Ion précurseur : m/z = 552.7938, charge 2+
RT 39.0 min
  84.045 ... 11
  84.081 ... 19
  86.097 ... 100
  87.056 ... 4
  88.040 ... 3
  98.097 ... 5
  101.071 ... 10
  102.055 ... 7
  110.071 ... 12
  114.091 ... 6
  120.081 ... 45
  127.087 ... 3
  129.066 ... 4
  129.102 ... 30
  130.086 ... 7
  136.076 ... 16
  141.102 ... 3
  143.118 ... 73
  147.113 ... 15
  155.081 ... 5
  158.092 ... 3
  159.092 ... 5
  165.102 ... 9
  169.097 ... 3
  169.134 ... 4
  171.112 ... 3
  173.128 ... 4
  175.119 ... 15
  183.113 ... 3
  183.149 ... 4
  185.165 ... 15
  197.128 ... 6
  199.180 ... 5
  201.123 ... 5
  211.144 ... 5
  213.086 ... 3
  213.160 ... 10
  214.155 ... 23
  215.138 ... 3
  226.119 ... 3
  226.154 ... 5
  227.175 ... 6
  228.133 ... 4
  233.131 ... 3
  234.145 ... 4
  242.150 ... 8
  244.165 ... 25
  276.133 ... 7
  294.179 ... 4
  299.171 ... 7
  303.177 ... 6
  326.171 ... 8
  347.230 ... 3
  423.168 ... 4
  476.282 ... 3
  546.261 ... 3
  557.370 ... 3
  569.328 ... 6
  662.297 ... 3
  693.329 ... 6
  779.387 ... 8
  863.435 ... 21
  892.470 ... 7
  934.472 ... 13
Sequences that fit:
* (+57.02)-LAGLFNEQR, fairly high
Chemical formula: C48H77N15O15
Monoisotopic mass: 1103.5724 Da
Error: +0.6 ppm
Share of listed intensity explained: 54%
Bond coverage: 7 of 8
Species: Homo sapiens
Measured neutral mass: 1103.573 Da
Peak labels:
- 84.045: immonium E-18
- 86.097: immonium L/I
- 87.056: immonium N
- 101.071: immonium Q
- 102.055: immonium E
- 120.081: immonium F
- 129.066: int. AG
- 143.118: a1
- 158.092: y1-17
- 171.112: b1
- 175.119: y1
- 214.155: a2
- 242.150: b2
- 299.171: b3
- 303.177: y2
- 546.261: y4
- 693.329: y5
- 863.435: y7
- 934.472: y8

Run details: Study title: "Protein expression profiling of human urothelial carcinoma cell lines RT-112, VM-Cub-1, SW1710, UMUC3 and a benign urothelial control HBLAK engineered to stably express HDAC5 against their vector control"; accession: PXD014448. The analysed material came from Homo sapiens. Cells lysed in urea/thiourea/CHAPS buffer, proteins stacked in acrylamide gel, in-gel trypsin digestion; label-free LC-MS on Ultimate 3000 RSLC with 2 h gradient and Q Exactive Plus, data-dependent top10; MaxQuant LFQ. The digest was prepared with trypsin. The data were collected using HCD fragmentation.